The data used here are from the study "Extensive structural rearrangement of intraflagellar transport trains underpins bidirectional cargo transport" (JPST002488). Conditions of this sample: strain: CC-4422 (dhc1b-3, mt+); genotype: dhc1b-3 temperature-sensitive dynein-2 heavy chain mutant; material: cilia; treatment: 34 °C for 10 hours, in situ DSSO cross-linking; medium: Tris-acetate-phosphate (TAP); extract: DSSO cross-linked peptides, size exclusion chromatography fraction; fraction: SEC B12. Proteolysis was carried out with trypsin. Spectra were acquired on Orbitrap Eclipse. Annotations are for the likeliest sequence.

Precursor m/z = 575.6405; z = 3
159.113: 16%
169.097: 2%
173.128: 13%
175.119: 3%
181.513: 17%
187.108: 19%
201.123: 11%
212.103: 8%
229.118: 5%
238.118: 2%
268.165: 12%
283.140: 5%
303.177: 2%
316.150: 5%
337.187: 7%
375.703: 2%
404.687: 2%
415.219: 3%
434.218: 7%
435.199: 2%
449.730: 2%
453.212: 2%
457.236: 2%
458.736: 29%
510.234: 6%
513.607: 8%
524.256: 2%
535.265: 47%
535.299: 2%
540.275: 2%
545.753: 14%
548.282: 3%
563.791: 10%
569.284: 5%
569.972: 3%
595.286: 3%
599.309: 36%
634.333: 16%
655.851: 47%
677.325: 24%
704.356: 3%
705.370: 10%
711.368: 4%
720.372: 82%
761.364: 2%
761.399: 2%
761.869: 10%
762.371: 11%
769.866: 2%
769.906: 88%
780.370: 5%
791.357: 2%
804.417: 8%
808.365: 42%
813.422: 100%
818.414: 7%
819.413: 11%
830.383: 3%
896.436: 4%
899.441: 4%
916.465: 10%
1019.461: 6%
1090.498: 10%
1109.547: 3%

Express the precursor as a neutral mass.
1723.900 Da, found by subtracting 1.00728 from the m/z and multiplying the difference by 3.

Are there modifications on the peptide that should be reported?
No, none.

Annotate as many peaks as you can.
ion	m/z
y_1 +R	175.119
y_5^2	375.703
y_6^2 +Y	457.236
y_8^2 +NV	563.791
y_9^2 +A	599.309
y_10^2 +L	655.851
y_11^2 +E	720.372
y_12^2 +V	769.906
y_12^3	513.607
y_13^2 +S	813.422
b_2 +VS	187.108
b_4 +VE	415.219
y_6-NH3	896.436
y_8-NH3	1109.547
y_11-H2O^2	711.368
y_12-NH3^2	761.399
y_13-H2O^2	804.417
b_2-H2O	169.097
b_3-H2O	268.165
a_2	159.113
internal VE-CO	201.123
internal VE	229.118
internal SVE	316.150

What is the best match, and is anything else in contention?
VSVELANVYRQQYR
Confidence: very strong, 99%
Apparently also in the isolation window: YRDIEMPNAVTMQR (3+, m/z 575.28): y_2 303.177, y_3 434.218, b_3 435.199, y_4 535.265, b_4 548.282, y_5 634.333, b_5 677.325, y_6 705.370, b_6 808.365, y_7 819.413, y_8 916.465, b_8 1019.461, b_9 1090.498